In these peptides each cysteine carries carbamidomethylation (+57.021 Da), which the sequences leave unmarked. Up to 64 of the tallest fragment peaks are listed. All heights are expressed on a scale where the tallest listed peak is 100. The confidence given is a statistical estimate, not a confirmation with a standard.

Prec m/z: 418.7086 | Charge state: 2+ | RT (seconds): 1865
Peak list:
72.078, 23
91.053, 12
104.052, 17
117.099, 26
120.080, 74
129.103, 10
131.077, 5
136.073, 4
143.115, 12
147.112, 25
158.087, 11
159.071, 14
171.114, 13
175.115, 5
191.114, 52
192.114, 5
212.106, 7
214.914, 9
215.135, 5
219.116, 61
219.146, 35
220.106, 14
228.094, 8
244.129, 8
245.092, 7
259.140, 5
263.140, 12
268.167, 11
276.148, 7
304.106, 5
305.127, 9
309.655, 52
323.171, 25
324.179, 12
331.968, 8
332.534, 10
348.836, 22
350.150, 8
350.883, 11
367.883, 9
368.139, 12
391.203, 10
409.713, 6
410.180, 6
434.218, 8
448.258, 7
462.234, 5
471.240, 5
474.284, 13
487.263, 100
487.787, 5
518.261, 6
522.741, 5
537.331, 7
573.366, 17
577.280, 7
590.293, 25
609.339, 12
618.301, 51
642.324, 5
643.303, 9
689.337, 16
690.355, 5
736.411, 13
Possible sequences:
- FAMPNTR [moderate, 65%]
- something unlisted [very weak, 35%]
Explained peaks:
487.263  y4
618.301  y5
309.655  y5 2+
689.337  y6
219.116  b2
350.150  b3
259.140  y2-NH3
191.114  a2
104.052  M immonium
120.080  F immonium

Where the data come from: Sample species: Morus alba. Experimental condition: material: suspension culture cells; extract: total protein, phenol extraction, tryptic digest; time: 72 h. Proteins were proteolysed with trypsin. Instrument: 6550 iFunnel Q-TOF LC/MS, CID.